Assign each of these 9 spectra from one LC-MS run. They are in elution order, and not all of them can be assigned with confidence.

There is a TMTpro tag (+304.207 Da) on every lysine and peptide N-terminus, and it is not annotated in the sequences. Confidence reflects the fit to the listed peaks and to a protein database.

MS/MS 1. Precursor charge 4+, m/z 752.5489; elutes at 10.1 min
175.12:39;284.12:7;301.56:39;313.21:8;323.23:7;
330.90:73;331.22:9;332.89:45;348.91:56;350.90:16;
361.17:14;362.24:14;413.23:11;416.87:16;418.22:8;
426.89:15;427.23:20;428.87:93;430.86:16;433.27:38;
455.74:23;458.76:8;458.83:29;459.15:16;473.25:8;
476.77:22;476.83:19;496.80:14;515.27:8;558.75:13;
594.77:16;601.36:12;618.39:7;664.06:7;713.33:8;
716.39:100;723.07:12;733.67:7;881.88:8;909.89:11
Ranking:
1. GAPADHGPEGSGGERHS[Phospho]DT[Phospho]DS[Phospho]DRR - doubtful, 30%
2. GAPADHGPEGS[Phospho]GGERHS[Phospho]DTDS[Phospho]DRR - doubtful, 30%
3. GAPADHGPEGS[Phospho]GGERHSDT[Phospho]DS[Phospho]DRR - doubtful, 25%
4. none of these - doubtful, 15%
Same sequence; the site is what is uncertain.
From protein: Translocation protein SEC62 (Sec62, Q8BU14) | Residues: 325-348
Fragment annotation for the leading candidate:
mz,ion
175.12,y1+
284.12,PAD internal
313.21,y2-H2O+
331.22,y2+
362.24,b1+
418.22,b6-H2O++
427.23,b6++
433.27,b2+
455.74,b7++
515.27,y4-H3PO4+
601.36,b4+
716.39,b5+

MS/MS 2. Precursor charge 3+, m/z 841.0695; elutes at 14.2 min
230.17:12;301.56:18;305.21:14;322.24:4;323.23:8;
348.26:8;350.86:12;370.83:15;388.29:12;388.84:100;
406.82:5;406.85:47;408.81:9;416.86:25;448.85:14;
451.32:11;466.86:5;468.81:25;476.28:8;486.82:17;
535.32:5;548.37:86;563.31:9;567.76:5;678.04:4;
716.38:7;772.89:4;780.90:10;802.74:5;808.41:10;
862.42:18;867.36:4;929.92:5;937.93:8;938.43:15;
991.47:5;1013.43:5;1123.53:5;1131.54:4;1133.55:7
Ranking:
1. GNSPSDES[Phospho]EERERDPK as its M+1 isotope - fairly confident, 90%
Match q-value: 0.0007 | From protein: Astrotactin-1 (Astn1, Q61137) | Residues: 899-914
Fragment annotation:
mz,ion
305.21,whole tag
451.32,y1+
476.28,b2+
535.32,a3+
548.37,y2+
563.31,b3+
716.38,y9-H3PO4++
780.90,y10-H3PO4++
862.42,b6+
937.93,b14-H3PO4++
938.43,b14-H3PO4++ iso1
991.47,b7+

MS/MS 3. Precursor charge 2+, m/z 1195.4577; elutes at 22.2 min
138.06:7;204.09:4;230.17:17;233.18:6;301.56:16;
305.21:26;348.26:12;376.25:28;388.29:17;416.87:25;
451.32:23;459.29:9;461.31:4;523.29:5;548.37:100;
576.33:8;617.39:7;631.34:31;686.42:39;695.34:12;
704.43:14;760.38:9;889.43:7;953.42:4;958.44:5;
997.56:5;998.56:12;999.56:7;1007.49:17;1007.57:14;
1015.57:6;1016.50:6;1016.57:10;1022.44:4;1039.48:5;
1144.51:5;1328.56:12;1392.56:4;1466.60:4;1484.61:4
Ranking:
1. AM[Oxidation]GDEES[Phospho]GES[Phospho]DSS[Phospho]PK - fairly confident, 95%
From protein: Disks large-associated protein 2 (Dlgap2, Q8BJ42) | Residues: 444-458
Fragment annotation:
mz,ion
305.21,whole tag
348.26,a1+
376.25,b1+
451.32,y1+
459.29,b2-CH4SO+
523.29,b2+
548.37,y2+
617.39,y3-H3PO4+
631.34,b4-CH4SO+
695.34,b4+
704.43,y4-H3PO4+
760.38,b5-CH4SO+
889.43,b6-CH4SO+
953.42,b6+
1022.44,b7-H3PO4+

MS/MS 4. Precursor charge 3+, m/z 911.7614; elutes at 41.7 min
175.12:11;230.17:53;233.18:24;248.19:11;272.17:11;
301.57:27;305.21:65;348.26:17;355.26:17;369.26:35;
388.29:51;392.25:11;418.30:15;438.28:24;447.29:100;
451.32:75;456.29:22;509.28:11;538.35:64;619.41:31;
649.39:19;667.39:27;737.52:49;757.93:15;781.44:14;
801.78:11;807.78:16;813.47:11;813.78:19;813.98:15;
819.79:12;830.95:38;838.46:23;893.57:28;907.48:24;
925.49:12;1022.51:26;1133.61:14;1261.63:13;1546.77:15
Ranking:
1. KSS[Phospho]PSTGS[Phospho]LDS[Phospho]GNESK - doubtful, 25%
2. KSS[Phospho]PST[Phospho]GSLDS[Phospho]GNESK - doubtful, 25%
3. KSS[Phospho]PS[Phospho]TGSLDS[Phospho]GNESK - doubtful, 20%
4. KSS[Phospho]PS[Phospho]TGS[Phospho]LDSGNESK - doubtful, 5%
5. none of these - doubtful, 25%
Same sequence; the site is what is uncertain.
Fragment annotation for the leading candidate:
mz,ion
305.21,whole tag
369.26,b1++
447.29,b3-H3PO4++
451.32,y1+
538.35,y2+
649.39,y3-H2O+
667.39,y3+
737.52,b1+
781.44,y4+
838.46,y5+
893.57,b3-H3PO4+
907.48,y6-H3PO4+
1022.51,y7-H3PO4+

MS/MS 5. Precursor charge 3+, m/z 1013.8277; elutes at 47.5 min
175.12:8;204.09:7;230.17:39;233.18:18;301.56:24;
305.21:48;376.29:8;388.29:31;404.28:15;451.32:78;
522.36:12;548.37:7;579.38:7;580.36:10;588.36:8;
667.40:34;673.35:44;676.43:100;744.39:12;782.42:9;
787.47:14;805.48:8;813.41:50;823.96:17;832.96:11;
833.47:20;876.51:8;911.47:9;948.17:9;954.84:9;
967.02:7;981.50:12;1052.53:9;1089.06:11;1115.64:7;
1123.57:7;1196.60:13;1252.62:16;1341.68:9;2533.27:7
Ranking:
1. SKS[Phospho]GRS[Phospho]LNEDVGEEDSEK as its M+1 isotope - doubtful, 30%
2. S[Phospho]KSGRS[Phospho]LNEDVGEEDSEK as its M+1 isotope - doubtful, 30%
3. S[Phospho]KS[Phospho]GRSLNEDVGEEDSEK as its M+1 isotope - doubtful, 30%
Same sequence; the site is what is uncertain.
From protein: Regulator of G-protein signaling 12 (Rgs12, Q8CGE9) | Residues: 874-891
Fragment annotation for the leading candidate:
mz,ion
305.21,whole tag
451.32,y1+
580.36,y2+
667.40,y3+
782.42,y4+
911.47,y5+
1196.60,y8+

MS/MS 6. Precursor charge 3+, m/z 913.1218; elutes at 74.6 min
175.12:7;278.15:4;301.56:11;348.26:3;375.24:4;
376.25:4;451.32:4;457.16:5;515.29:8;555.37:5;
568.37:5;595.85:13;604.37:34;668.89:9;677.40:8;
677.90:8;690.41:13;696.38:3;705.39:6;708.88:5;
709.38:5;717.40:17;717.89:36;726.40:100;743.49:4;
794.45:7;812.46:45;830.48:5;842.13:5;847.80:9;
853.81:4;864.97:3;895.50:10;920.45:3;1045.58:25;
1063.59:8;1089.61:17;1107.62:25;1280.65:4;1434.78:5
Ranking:
1. ARPRPLPDEDPPT[Phospho]PSIAS[Phospho]LSR as its M+1 isotope - leaning, 70%
2. ARPRPLPDEDPPT[Phospho]PS[Phospho]IASLSR as its M+1 isotope - doubtful, 10%
3. ARPRPLPDEDPPT[Phospho]PSIASLS[Phospho]R as its M+1 isotope - doubtful, 5%
Same sequence; the site is what is uncertain.
From protein: Gastrin/cholecystokinin type B receptor (Cckbr, P56481) | Residues: 421-441
Fragment annotation for the leading candidate:
mz,ion
175.12,y1+
348.26,a1+
375.24,y3+
376.25,b1+
457.16,PDED internal
515.29,y5-H3PO4+
595.85,b8-NH3++
604.37,b8++
668.89,b9++
717.40,b10-H2O++
717.89,b10-NH3++
726.40,b10++
812.46,y8-H3PO4+
864.97,b13-H3PO4++
1434.78,b10-NH3+

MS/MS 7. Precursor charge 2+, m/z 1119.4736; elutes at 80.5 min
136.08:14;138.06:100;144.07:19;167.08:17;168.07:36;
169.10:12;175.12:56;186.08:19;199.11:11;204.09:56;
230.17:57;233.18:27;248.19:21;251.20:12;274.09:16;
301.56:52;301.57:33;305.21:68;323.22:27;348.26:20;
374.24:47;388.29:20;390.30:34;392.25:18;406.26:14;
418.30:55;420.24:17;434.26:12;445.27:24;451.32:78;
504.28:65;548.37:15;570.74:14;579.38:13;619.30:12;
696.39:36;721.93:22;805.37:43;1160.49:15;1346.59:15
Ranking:
1. LYDS[Phospho]VSS[Phospho]TDGEDSLER as its M+1 isotope - doubtful, 20%
2. LYDS[Phospho]VS[Phospho]STDGEDSLER as its M+1 isotope - doubtful, 20%
3. LYDSVS[Phospho]S[Phospho]TDGEDSLER as its M+1 isotope - doubtful, 15%
4. LYDS[Phospho]VSST[Phospho]DGEDSLER as its M+1 isotope - doubtful, 10%
5. none of these - doubtful, 35%
Same sequence; the site is what is uncertain.
Fragment annotation for the leading candidate:
mz,ion
136.08,Imm-Y
175.12,y1+
305.21,whole tag
390.30,a1+
418.30,b1+
504.28,y4+
619.30,y5+
696.39,b3+
805.37,y7+

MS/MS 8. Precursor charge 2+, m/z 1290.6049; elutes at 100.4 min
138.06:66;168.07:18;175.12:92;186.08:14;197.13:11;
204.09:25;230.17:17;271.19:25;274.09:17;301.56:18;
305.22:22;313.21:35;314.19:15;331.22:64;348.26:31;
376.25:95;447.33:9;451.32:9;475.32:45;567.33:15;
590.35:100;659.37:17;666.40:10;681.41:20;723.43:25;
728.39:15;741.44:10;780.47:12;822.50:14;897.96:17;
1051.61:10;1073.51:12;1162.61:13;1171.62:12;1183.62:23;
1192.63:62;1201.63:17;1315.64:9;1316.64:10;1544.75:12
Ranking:
1. AVDS[Phospho]SS[Phospho]EEIEVEVPVVDRR as its M+1 isotope - doubtful, 35%
2. AVDS[Phospho]S[Phospho]SEEIEVEVPVVDRR as its M+1 isotope - doubtful, 30%
3. AVDSS[Phospho]S[Phospho]EEIEVEVPVVDRR as its M+1 isotope - doubtful, 25%
Same sequence; the site is what is uncertain.
From protein: Soluble lamin-associated protein of 75 kDa (Fam169a, Q5XG69) | Residues: 627-645
Fragment annotation for the leading candidate:
mz,ion
175.12,y1+
197.13,VP internal
305.22,whole tag
313.21,y2-H2O+
314.19,y2-NH3+
331.22,y2+
348.26,a1+
376.25,b1+
447.33,a2+
475.32,b2+
567.33,PVVDR internal
590.35,b3+
659.37,b4-H3PO4+
723.43,y6-H2O+
741.44,y6+
822.50,y7-H2O+

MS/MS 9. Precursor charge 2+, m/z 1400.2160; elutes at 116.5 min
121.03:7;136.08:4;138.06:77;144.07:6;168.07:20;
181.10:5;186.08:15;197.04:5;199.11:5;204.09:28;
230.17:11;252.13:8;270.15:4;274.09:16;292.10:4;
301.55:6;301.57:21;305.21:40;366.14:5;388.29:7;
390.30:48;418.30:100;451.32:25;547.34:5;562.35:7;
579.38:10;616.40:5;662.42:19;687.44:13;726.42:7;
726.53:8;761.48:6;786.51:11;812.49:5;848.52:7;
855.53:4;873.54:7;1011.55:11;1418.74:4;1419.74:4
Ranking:
1. LPTAVSLYS[Phospho]PTDEQSVM[Oxidation]QK as its M+1 isotope - tentative, 50%
2. LPTAVSLYSPTDEQS[Phospho]VM[Oxidation]QK as its M+1 isotope - doubtful, 20%
3. LPTAVSLY[Phospho]SPTDEQSVM[Oxidation]QK as its M+1 isotope - doubtful, 5%
4. LPTAVSLYSPT[Phospho]DEQSVM[Oxidation]QK as its M+1 isotope - doubtful, 5%
5. none of these - doubtful, 20%
Same sequence; the site is what is uncertain.
From protein: Protein piccolo (Pclo, Q9QYX7) | Residues: 1821-1839
Fragment annotation for the leading candidate:
mz,ion
136.08,Imm-Y
181.10,PT-H2O internal
199.11,PT internal
252.13,PTA-H2O internal
270.15,PTA internal
305.21,whole tag
390.30,a1+
418.30,b1+
451.32,y1+
562.35,y2-NH3+
579.38,y2+
616.40,b3+
662.42,y3-CH4SO+
687.44,b4+
726.42,y3+
761.48,y4-CH4SO+
786.51,b5+
848.52,y5-CH4SO+
855.53,b6-H2O+
873.54,b6+
1418.74,y10-CH4SO+
1419.74,y10-CH4SO+ iso1

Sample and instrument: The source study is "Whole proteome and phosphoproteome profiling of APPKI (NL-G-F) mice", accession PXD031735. Derived from Mus musculus. Conditions of this sample: material: brain. Protease for the digest: trypsin. Setup: Q Exactive HF, HCD.